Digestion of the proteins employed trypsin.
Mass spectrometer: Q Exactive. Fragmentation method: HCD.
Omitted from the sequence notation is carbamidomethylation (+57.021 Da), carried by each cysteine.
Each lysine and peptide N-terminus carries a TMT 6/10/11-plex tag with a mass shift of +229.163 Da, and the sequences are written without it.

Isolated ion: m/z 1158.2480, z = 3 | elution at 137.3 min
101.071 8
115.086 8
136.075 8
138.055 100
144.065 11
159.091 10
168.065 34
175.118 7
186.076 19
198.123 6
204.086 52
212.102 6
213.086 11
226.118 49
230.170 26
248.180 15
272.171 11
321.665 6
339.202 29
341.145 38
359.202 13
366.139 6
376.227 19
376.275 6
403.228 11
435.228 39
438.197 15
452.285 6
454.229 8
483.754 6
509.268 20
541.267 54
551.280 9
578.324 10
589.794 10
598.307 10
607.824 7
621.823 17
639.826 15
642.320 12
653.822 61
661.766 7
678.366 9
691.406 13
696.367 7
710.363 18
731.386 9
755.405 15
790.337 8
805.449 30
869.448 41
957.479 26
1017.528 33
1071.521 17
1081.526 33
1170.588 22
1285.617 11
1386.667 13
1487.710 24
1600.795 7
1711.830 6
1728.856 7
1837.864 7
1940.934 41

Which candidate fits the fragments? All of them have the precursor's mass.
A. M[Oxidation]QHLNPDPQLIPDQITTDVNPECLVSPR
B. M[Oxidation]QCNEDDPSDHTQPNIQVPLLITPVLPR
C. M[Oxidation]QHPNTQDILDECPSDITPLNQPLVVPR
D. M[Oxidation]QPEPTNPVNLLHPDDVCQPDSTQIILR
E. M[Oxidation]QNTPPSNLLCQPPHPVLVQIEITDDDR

Final answer: A, M[Oxidation]QHLNPDPQLIPDQITTDVNPECLVSPR. Matched b and y ions: 24 for A, 2 for B, 4 for C, 1 for D and 1 for E.

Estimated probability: 99%
Marked peaks: [(101.071, "Q immonium"), (175.118, "y1+"), (198.123, "internal PQ-CO"), (212.102, "internal NP"), (213.086, "internal PD"), (226.118, "internal PQ"), (230.170, "whole tag"), (272.171, "y2+"), (321.665, "b3++"), (339.202, "internal PQL"), (341.145, "internal DPQ"), (359.202, "y3+"), (435.228, "b5++"), (438.197, "internal PDPQ"), (452.285, "internal PQLI"), (454.229, "internal DPQL"), (483.754, "b6++"), (541.267, "b7++"), (551.280, "internal PDPQL"), (578.324, "b3-CH4SO+"), (589.794, "b8++"), (642.320, "b3+"), (653.822, "b9++"), (691.406, "b4-CH4SO+"), (710.363, "b10++"), (731.386, "y6+"), (755.405, "b4+"), (805.449, "b5-CH4SO+"), (869.448, "b5+"), (957.479, "y8+"), (1017.528, "b7-CH4SO+"), (1071.521, "y9+"), (1081.526, "b7+"), (1170.588, "y10+"), (1285.617, "y11+"), (1386.667, "y12+"), (1487.710, "y13+"), (1600.795, "y14+"), (1711.830, "y15-NH3+"), (1728.856, "y15+"), (1940.934, "y17+")]